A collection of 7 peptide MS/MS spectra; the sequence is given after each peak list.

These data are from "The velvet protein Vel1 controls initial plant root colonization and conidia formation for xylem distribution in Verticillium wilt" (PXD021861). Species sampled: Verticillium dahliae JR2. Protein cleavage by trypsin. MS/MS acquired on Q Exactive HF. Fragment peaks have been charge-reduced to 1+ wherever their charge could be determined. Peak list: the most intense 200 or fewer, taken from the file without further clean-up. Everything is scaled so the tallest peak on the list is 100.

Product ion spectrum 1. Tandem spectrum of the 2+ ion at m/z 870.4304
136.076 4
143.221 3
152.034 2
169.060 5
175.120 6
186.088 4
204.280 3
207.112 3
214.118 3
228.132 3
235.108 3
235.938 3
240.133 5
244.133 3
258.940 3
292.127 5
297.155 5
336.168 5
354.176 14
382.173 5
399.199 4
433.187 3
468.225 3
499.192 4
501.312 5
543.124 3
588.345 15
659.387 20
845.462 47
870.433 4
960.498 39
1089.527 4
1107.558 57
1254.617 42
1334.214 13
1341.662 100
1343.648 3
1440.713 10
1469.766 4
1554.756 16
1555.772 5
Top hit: GQGGVSFFDWASGGLVR
Posterior probability: 99%
Labelled peaks:
175.120 → y1+ +R
501.312 → y5+
588.345 → y6+ +S
659.387 → y7+ +A
845.462 → y8+ +W
960.498 → y9+ +D
1107.558 → y10+ +F
1254.617 → y11+ +F
1341.662 → y12+ +S
1440.713 → y13+ +V
1554.756 → y15+ +GG
186.088 → b2+ +GQ
399.199 → b5+ +GGV
1089.527 → y10-H2O+
169.060 → b2-NH3+
382.173 → b5-NH3+
468.225 → b6-H2O+
870.433 → p++
207.112 → int SF-CO
214.118 → int GGV
228.132 → int GGL
235.108 → int SF
1555.772 → y15+ 13C

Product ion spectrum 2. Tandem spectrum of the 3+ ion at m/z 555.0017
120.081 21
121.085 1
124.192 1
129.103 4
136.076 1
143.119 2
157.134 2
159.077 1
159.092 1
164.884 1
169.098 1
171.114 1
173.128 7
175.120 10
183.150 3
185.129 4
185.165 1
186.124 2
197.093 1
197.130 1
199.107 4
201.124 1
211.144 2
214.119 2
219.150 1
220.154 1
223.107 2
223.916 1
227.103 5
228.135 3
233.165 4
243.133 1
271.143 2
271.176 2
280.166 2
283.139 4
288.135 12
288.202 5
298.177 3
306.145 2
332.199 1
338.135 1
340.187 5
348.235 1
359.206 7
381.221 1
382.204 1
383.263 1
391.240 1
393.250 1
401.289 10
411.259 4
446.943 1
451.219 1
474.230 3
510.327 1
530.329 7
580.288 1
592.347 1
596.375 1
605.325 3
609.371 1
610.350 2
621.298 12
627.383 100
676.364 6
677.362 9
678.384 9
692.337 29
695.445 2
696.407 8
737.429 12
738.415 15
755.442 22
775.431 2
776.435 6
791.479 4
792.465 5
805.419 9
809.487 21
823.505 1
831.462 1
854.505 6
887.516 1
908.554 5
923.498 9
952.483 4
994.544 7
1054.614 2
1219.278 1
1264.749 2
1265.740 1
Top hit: VNGKPLSLVQPEILR
Posterior probability: 99%
Labelled peaks:
175.120 → y1+ +R
288.202 → y2+ +L
401.289 → y3+ +I
530.329 → y4+ +E
627.383 → y5+ +P
755.442 → y6+ +Q
854.505 → y7+ +V
1054.614 → y9+ +SL
1264.749 → y11+ +PL
214.119 → b2+ +VN
271.143 → b3+ +G
609.371 → b6+ +KPL
696.407 → b7+ +S
809.487 → b8+ +L
908.554 → b9+ +V
271.176 → y2-NH3+
610.350 → y5-NH3+
737.429 → y6-H2O+
738.415 → y6-NH3+
197.093 → b2-NH3+
381.221 → b4-H2O+
382.204 → b4-NH3+
592.347 → b6-NH3+
678.384 → b7-H2O+
340.187 → b7-NH3++
791.479 → b8-H2O+
792.465 → b8-NH3+
186.124 → a2+
173.128 → int LS-CO
183.150 → int PL-CO
199.107 → int PE-CO
201.124 → int LS
211.144 → int PL
227.103 → int PE
228.135 → int VQ
243.133 → int EI
280.166 → int PLS-H2O
298.177 → int PLS
411.259 → int PLSL
510.327 → int PLSLV

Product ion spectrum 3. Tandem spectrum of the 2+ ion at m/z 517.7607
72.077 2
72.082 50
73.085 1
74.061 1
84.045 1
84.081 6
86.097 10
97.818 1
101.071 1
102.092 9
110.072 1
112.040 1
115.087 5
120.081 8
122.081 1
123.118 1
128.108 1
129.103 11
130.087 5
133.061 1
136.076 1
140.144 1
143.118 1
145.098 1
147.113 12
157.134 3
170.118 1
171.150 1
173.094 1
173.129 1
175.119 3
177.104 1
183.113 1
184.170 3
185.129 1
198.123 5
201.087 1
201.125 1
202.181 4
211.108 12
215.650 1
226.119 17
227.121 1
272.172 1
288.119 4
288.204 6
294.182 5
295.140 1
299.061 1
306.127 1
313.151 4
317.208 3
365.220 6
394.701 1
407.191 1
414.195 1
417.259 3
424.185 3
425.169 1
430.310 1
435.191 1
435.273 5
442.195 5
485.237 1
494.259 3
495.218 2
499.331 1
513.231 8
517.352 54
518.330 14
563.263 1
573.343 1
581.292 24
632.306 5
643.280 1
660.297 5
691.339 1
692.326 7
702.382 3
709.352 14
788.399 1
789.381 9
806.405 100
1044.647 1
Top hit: [Acetyl]-SVPQSEAFK
Posterior probability: 99%
Labelled peaks:
147.113 → y1+ +K
294.182 → y2+ +F
365.220 → y3+ +A
494.259 → y4+ +E
581.292 → y5+ +S
709.352 → y6+ +Q
806.405 → y7+ +P
129.103 → y1-H2O+
130.087 → y1-NH3+
691.339 → y6-H2O+
692.326 → y6-NH3+
788.399 → y7-H2O+
789.381 → y7-NH3+
394.701 → y7-H2O++
211.108 → b2-H2O+
201.125 → a2+
173.094 → int EA-CO
198.123 → int PQ-CO
201.087 → int EA
226.119 → int PQ
288.119 → int SEA
295.140 → int PQS-H2O
313.151 → int PQS
435.191 → int SEAF
442.195 → int PQSE
513.231 → int PQSEA
660.297 → int PQSEAF
72.082 → imm. V
84.045 → imm. E-H2O
84.081 → imm. K-NH3
101.071 → imm. Q
120.081 → imm. F
73.085 → imm. V 13C
227.121 → int PQ 13C

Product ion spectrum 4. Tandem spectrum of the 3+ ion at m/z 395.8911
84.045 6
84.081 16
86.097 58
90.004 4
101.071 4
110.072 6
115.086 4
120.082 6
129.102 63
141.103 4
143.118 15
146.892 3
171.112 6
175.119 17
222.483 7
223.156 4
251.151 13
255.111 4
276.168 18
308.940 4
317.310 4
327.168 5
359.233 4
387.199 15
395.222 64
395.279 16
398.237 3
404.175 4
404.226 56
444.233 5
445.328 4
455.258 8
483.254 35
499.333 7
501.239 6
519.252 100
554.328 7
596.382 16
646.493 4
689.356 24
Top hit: VKAPTGLDQTR
Posterior probability: 98%
Labelled peaks:
175.119 → y1+ +R
276.168 → y2+ +T
404.226 → y3+ +Q
519.252 → y4+ +D
689.356 → y6+ +GL
444.233 → y8++ +PT
554.328 → b6+
387.199 → y3-NH3+
501.239 → y4-H2O+
141.103 → b3-H2O++
143.118 → int GL-CO
171.112 → int GL
327.168 → int APTG
398.237 → int KAPT
84.045 → imm. Q-NH3
84.081 → imm. K-NH3
86.097 → imm. L/I
101.071 → imm. Q

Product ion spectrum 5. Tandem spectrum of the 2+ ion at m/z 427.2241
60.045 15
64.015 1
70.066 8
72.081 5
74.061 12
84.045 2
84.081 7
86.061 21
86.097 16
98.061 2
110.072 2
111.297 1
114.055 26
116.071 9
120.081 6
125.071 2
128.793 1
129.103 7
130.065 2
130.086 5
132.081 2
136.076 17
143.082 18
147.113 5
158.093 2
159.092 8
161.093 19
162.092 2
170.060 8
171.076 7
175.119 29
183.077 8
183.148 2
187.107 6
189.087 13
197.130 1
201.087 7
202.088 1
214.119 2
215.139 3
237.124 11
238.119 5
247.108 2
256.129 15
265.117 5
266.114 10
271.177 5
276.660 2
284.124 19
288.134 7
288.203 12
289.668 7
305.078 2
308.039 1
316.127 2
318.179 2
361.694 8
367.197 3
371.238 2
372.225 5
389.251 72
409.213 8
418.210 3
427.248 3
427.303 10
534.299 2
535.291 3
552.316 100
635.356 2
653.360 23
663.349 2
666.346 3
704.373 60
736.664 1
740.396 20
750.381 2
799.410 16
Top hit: [Acetyl]-ASTYTLR
Posterior probability: 99%
Labelled peaks:
175.119 → y1+ +R
288.203 → y2+ +L
389.251 → y3+ +T
552.316 → y4+ +Y
276.660 → y4++
653.360 → y5+ +T
740.396 → y6+ +S
114.055 → b1+ +[Acetyl]-A
201.087 → b2+ +S
158.093 → y1-NH3+
271.177 → y2-NH3+
371.238 → y3-H2O+
372.225 → y3-NH3+
534.299 → y4-H2O+
535.291 → y4-NH3+
635.356 → y5-H2O+
318.179 → y5-H2O++
361.694 → y6-H2O++
183.077 → b2-H2O+
284.124 → b3-H2O+
86.061 → a1+
161.093 → int ST-CO
171.076 → int ST-H2O
189.087 → int ST
197.130 → int TL-H2O
215.139 → int TL
237.124 → int TY-CO
247.108 → int TY-H2O
265.117 → int TY
60.045 → imm. S
74.061 → imm. T
86.097 → imm. L/I
136.076 → imm. Y
202.088 → b2+ 13C

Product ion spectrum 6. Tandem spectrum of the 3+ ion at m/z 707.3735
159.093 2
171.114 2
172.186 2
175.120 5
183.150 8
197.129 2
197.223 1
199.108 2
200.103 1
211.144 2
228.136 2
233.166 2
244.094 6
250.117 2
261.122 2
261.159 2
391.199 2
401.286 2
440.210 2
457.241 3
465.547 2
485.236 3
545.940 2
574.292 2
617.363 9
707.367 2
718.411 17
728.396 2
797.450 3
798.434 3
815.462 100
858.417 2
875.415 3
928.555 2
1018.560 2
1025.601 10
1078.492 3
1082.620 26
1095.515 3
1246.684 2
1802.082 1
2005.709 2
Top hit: AGDQILNYYGPLPTSELLR
Posterior probability: 99%
Labelled peaks:
175.120 → y1+ +R
401.286 → y3+ +LL
617.363 → y5+ +SE
718.411 → y6+ +T
815.462 → y7+ +P
928.555 → y8+ +L
1025.601 → y9+ +P
1082.620 → y10+ +G
244.094 → b3+ +AGD
485.236 → b5+ +QI
875.415 → b8+ +LNY
1095.515 → b10+ +YG
797.450 → y7-H2O+
798.434 → y7-NH3+
1078.492 → b10-NH3+
457.241 → a5+
171.114 → int PT-CO
183.150 → int PL-CO
199.108 → int PT
211.144 → int PL
228.136 → int LN
391.199 → int LNY

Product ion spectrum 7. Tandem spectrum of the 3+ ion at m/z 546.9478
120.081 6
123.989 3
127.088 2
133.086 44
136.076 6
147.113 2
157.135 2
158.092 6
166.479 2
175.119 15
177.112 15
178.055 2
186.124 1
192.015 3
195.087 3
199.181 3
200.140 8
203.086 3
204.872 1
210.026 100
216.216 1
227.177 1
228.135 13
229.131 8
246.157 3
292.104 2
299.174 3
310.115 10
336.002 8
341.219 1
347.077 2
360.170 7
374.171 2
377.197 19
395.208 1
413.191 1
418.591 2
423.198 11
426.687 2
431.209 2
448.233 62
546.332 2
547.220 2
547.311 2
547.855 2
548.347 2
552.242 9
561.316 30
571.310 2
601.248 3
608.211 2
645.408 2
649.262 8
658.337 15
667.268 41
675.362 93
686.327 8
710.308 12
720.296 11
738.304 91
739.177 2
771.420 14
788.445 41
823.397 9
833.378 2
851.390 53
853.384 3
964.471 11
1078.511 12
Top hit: HGDIEDALLNIAMAR
Posterior probability: 99%
Labelled peaks:
175.119 → y1+ +R
246.157 → y2+ +A
377.197 → y3+ +M
448.233 → y4+ +A
561.316 → y5+ +I
675.362 → y6+ +N
788.445 → y7+ +L
195.087 → b2+ +HG
310.115 → b3+ +D
423.198 → b4+ +I
552.242 → b5+ +E
667.268 → b6+ +D
738.304 → b7+ +A
851.390 → b8+ +L
964.471 → b9+ +L
1078.511 → b10+ +N
158.092 → y1-NH3+
229.131 → y2-NH3+
360.170 → y3-NH3+
431.209 → y4-NH3+
658.337 → y6-NH3+
771.420 → y7-NH3+
292.104 → b3-H2O+
649.262 → b6-H2O+
720.296 → b7-H2O+
833.378 → b8-H2O+
710.308 → a7+
823.397 → a8+
199.181 → int LL-CO
200.140 → int LN-CO
203.086 → int AM
227.177 → int LL
228.135 → int LN
341.219 → int LLN